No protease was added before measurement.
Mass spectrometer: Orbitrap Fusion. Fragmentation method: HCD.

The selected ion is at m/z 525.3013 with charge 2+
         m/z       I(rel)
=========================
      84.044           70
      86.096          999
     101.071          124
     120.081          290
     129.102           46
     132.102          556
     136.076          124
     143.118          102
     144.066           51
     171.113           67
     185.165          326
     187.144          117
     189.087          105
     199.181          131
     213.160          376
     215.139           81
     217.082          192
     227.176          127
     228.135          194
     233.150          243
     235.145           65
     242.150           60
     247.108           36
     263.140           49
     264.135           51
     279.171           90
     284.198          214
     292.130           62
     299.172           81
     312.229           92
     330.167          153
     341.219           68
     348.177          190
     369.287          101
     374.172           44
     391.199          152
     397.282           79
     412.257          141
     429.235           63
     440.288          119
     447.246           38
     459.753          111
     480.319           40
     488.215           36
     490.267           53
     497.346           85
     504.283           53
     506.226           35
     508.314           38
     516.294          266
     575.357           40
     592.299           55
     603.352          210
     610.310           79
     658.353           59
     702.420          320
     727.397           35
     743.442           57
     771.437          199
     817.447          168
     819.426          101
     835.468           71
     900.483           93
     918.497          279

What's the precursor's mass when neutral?
The value is 1048.588 Da, the product of (m/z − 1.00728) and 2.

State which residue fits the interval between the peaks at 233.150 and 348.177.
The spacing of 115.027 matches aspartate (D), whose residue mass is 115.027.

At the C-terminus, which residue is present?
Residue: leucine or isoleucine (L/I).

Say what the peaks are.
y1 +L at 132.102; y2 +T at 233.150; y3 +D at 348.177; y4 +V at 447.246; y5 +Y at 610.310; b2 +VL at 213.160; b3 +V at 312.229; b4 +Q at 440.288; b5 +Y at 603.352; b6 +V at 702.420; b7 +D at 817.447; b8 +T at 918.497; y2-H2O at 215.139; y3-H2O at 330.167; y4-H2O at 429.235; y5-H2O at 592.299; y7-H2O at 819.426; b8-H2O at 900.483; a2 at 185.165; a5 at 575.357; precursor-H2O 2+ at 516.294; int DT-CO at 189.087; int DT at 217.082; int VQ at 228.135; int YV-CO at 235.145; int YV at 263.140; int QY-CO at 264.135; int QY at 292.130; int LVQ at 341.219; int VQY at 391.199; int VQYV at 490.267; int LVQY at 504.283; int QYVD at 506.226; immonium Q-NH3 at 84.044; immonium L/I at 86.096; immonium Q at 101.071; immonium Y at 136.076

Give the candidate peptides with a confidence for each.
VLVQYVDTL (90%)